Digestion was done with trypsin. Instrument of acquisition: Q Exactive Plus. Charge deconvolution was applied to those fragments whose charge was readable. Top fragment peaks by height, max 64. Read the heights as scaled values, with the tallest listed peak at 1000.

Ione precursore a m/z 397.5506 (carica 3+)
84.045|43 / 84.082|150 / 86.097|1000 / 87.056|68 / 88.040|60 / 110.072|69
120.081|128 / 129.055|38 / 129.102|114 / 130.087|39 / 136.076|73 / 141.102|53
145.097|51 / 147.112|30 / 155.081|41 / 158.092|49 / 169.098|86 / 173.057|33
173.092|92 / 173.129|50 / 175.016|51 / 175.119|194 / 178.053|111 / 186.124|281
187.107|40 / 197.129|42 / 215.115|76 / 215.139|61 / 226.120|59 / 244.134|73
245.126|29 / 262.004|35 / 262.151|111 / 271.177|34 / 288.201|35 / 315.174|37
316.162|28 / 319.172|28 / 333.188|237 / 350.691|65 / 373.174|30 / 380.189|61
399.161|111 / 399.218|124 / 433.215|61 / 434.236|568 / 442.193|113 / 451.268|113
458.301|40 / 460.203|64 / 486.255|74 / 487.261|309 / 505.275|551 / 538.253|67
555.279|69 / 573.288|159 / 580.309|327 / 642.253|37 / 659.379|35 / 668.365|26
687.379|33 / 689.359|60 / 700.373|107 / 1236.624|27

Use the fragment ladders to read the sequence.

Neutral mass 1189.630 Da (precursor m/z 397.5506, 3+).

y ions: C-terminus first, starting mass water plus a proton (19.018):
y1 175.119: +156.101 = R
y2 262.151: +87.032 = S
y3 333.188: +71.037 = A
y4 434.236: +101.048 = T
y5 505.275: +71.039 = A
Gap from the last y ion to MH+: 685.36 = an unassigned stretch

b ions in order from the N-terminus, measured from a proton (1.007):
b2 244.134: +243.127 = perhaps D + K, or R + S (order unknown)
b3 373.174: +129.040 = E
b4 486.255: +113.081 = L/I
b5 573.288: +87.033 = S

Between the cleavages of b 573.288 and y 505.275, by the precursor mass: 113.08 = L/I

Together the steps give (243.127 Da)ELSLATASR, with each open stretch written as its mass. L = Leu or Ile.

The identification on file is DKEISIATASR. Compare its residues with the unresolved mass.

243.127 = DK (calculated 243.122)
Calculated mass 1189.630 Da; observed 1189.630 Da.

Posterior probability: 99%
Fragment annotation:
ion	m/z
E-H2O immonium	84.05
K-NH3 immonium	84.08
L/I immonium	86.10
a1	88.04
AT-CO internal	145.10
AT-H2O internal	155.08
y1-NH3	158.09
AT internal	173.09
y1	175.12
b2-H2O	226.12
b2	244.13
y2-NH3	245.13
y2	262.15
y3-H2O	315.17
y3-NH3	316.16
y3	333.19
b3	373.17
y4	434.24
b4	486.26
y5-H2O	487.26
y5	505.28
b5-H2O	555.28
b5	573.29
b6-H2O	668.37
y7-H2O	687.38